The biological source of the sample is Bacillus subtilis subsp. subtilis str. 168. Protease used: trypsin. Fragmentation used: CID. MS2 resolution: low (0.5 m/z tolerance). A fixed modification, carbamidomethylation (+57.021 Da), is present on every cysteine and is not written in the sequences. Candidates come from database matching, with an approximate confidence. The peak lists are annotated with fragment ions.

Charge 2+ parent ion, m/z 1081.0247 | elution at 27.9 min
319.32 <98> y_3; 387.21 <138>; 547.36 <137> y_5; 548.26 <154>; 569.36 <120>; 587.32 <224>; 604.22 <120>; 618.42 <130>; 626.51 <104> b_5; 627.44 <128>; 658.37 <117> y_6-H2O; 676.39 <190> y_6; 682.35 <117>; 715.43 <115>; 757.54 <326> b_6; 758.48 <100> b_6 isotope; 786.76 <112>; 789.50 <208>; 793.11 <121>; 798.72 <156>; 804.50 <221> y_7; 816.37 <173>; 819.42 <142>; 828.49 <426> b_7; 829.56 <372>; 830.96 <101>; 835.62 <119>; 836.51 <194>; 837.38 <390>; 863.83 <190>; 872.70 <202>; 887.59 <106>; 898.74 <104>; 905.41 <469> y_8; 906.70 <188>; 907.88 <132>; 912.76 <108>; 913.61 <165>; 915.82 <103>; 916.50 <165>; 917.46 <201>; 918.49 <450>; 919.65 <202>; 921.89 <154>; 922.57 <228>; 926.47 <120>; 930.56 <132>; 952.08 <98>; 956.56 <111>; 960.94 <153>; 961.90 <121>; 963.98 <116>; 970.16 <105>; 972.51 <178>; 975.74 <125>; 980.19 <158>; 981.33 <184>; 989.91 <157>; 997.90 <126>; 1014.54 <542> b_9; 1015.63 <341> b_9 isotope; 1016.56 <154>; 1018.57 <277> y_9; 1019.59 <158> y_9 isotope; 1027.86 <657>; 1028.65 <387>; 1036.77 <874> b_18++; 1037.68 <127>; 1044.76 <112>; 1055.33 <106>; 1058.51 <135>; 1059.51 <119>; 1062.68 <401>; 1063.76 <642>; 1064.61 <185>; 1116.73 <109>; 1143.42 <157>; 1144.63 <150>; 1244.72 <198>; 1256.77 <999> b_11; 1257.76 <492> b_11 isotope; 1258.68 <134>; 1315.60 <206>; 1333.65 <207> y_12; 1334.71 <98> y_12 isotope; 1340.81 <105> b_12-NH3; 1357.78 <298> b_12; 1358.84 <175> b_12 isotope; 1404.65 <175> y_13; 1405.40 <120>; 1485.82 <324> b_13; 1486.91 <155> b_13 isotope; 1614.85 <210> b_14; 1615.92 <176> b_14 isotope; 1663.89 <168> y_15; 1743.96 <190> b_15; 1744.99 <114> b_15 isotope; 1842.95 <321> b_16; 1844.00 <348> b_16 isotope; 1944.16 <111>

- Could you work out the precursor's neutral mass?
  2160.035 Da, where the mass equals 2 times (m/z − 1.00728).

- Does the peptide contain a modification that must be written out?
  No modifications to list.

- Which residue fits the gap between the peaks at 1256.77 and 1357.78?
  The distance between the peaks is 101.01, which fits the residue mass of threonine (T), 101.05.

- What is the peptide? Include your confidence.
  LQQKQMAGEEITQEEVTQA, very strong

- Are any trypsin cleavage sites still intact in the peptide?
  1, namely after K4.

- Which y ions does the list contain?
  y3, y5, y6, y7, y8, y9, y12, y13 and y15.